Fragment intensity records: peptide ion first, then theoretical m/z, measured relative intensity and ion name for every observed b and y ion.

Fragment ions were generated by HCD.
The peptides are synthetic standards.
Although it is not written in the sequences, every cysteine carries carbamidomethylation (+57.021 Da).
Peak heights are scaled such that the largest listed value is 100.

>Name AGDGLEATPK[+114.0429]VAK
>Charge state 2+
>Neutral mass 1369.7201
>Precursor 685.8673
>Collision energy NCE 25
#MZ  int  label
129.066  2  b2
147.113  5  y1
218.150  11  y2
244.093  5  b3
301.114  14  b4
317.218  5  y3
414.198  27  b5
535.814  4  y9^2
543.241  18  b6
559.356  2  y4
564.325  10  y10^2
614.278  13  b7
621.838  11  y11^2
650.349  6  y12^2
656.409  64  y5
715.326  15  b8
757.457  49  y6
828.494  79  y7
957.536  100  y8
1054.516  3  b10
1070.620  10  y9
1127.642  5  y10
1153.585  6  b11
1224.622  4  b12
1242.669  1  y11
$$$$

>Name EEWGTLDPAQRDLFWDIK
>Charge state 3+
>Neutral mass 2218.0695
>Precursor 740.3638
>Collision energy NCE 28
#MZ  int  label
147.113  14  y1
259.092  19  b2
260.197  33  y2
375.224  5  y3
445.172  2  b3
502.193  3  b4
561.303  5  y4
610.825  1  y9^2
646.343  1  y10^2
694.870  100  y11^2
708.372  5  y5
752.383  20  y12^2
808.925  23  y13^2
821.456  3  y6
859.449  23  y14^2
887.960  57  y15^2
936.483  2  y7
980.999  25  y16^2
1092.584  1  y8
1388.732  4  y11
$$$$

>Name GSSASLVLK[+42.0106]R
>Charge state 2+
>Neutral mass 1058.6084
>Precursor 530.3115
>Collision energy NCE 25
#MZ  int  label
145.061  5  b2
175.119  13  y1
232.093  6  b3
303.130  15  b4
335.734  2  y5^2
345.224  22  y2
379.250  4  y6^2
390.162  9  b5
414.769  5  y7^2
458.309  65  y3
501.801  3  y9^2
503.246  8  b6
557.377  89  y4
602.314  8  b7
670.461  49  y5
715.398  3  b8
757.493  100  y6
828.530  24  y7
885.504  3  b9
915.562  9  y8
$$$$

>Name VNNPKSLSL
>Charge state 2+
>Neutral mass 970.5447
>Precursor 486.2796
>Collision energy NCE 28
#MZ  int  label
132.102  53  y1
214.119  74  b2
219.134  59  y2
322.703  5  y6^2
328.162  21  b3
379.724  2  y7^2
420.732  3  b8^2
436.745  3  y8^2
547.345  12  y5
640.341  7  b6
644.398  100  y6
753.425  24  b7
758.441  64  y7
840.457  30  b8
872.484  26  y8
$$$$

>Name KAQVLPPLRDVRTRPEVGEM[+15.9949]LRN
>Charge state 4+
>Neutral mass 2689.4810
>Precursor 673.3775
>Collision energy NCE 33
#MZ  int  label
133.061  6  y1
200.139  20  b2
289.162  3  y2
328.198  12  b3
402.246  3  y3
427.266  9  b4
524.947  100  y13^3
540.350  10  b5
544.334  3  b14^3
549.281  3  y4
559.838  4  b10^2
563.290  3  y14^3
619.699  1  b16^3
652.722  3  b17^3
685.369  4  y17^3
714.743  1  b19^3
717.720  23  y18^3
755.415  13  y19^3
786.917  4  y13^2
788.437  12  y20^3
831.124  14  y21^3
854.803  17  y22^3
1118.668  1  b10
$$$$

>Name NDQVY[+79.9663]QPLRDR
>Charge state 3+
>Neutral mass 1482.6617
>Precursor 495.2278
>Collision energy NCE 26
#MZ  int  label
175.119  8  y1
230.077  17  b2
290.146  3  y2
328.696  18  y5^2
358.136  11  b3
392.725  14  y6^2
457.204  5  b4
514.240  100  y7^2
563.774  91  y8^2
627.803  18  y9^2
656.384  5  y5
685.317  28  y10^2
1027.472  2  y7
$$$$

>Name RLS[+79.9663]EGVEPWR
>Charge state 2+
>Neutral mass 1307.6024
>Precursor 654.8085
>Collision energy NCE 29
#MZ  int  label
175.119  53  y1
270.192  30  b2
458.251  100  y3
566.233  6  b4
587.294  23  y4
686.362  9  y5
722.323  15  b6
743.383  37  y6
851.366  53  b7
872.426  52  y7
1039.424  11  y8
1134.498  7  b9
$$$$

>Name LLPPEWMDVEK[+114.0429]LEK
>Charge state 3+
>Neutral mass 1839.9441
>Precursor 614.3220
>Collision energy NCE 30
#MZ  int  label
147.113  5  y1
227.175  12  b2
276.155  4  y2
389.239  4  y3
430.248  3  y6^2
631.377  7  y4
759.369  11  y11^2
760.420  11  y5
807.895  100  y12^2
859.488  5  y6
974.515  4  y7
1105.556  2  y8
1291.635  2  y9
$$$$

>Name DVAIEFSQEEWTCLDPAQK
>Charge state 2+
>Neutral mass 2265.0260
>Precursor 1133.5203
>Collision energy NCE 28
#MZ  int  label
147.113  2  y1
215.103  20  b2
286.140  53  b3
399.224  23  b4
443.261  100  y4
528.266  30  b5
558.288  28  y5
671.372  7  y6
675.335  16  b6
762.367  5  b7
831.403  36  y7
932.451  36  y8
1019.468  14  b9
1118.530  26  y9
1148.511  5  b10
1247.573  28  y10
1376.615  25  y11
1504.674  5  y12
1591.706  12  y13
1738.774  6  y14
$$$$

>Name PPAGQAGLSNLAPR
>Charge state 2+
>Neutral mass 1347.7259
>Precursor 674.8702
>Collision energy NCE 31
#MZ  int  label
175.119  2  y1
195.113  8  b2
266.150  10  b3
272.172  18  y2
323.171  7  b4
343.209  11  y3
451.230  9  b5
456.293  4  y4
522.267  10  b6
570.336  6  y5
577.817  1  y12^2
579.289  2  b7
626.344  100  y13^2
657.368  25  y6
692.373  5  b8
770.452  9  y7
827.473  51  y8
893.448  7  b10
898.510  49  y9
1006.532  3  b11
1026.569  10  y10
1077.569  9  b12
1083.591  39  y11
1154.628  38  y12
1251.680  33  y13
$$$$